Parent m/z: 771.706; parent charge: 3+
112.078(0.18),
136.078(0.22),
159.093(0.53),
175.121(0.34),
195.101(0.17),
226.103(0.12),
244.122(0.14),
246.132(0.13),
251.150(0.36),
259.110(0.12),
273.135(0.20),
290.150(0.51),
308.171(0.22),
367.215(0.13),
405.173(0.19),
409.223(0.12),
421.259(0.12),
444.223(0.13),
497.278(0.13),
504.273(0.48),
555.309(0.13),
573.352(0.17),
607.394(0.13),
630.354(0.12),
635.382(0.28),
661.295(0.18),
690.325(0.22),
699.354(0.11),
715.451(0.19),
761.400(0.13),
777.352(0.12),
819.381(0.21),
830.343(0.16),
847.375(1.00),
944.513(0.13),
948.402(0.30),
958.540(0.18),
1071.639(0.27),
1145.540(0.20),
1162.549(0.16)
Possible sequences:
  LHGLTLWDSQTIEEWVDDR: firm
Monoisotopic mass: 2312.1073 Da; Share of listed intensity explained: 39%; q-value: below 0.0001; Protein's organism: Corynebacterium glutamicum; Measured neutral mass: 2312.096 Da; Residues the ladder does not order: L1-H2, T5-L6, W7-Q10, T11-I12, W15-V16
Assignments: 175.121 y1, 290.150 y2, 405.173 y3, 690.325 y5, 948.402 y7, 1162.549 y9, 251.150 b2, 308.171 b3, 421.259 b4, 635.382 b6, 607.394 a6, 409.223 internal HGLT, 159.093 imm(W)
Probable co-eluting peptide: RTAGMSGADLANVLNEAALLTAR, 3+, precursor 772.40. Ions: 715.451 y7, 847.375 b9, 958.540 y9, 1145.540 b12

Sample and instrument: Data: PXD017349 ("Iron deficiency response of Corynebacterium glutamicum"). Source species: Corynebacterium glutamicum ATCC 13032. Experimental condition: strain: ATCC 13032; genotype: wild type; material: cells; medium: glucose minimal medium; time: late exponential phase; treatment: regular iron; dose: 36 µM iron. Cleavage enzyme: trypsin. Which instrument? TripleTOF 6600.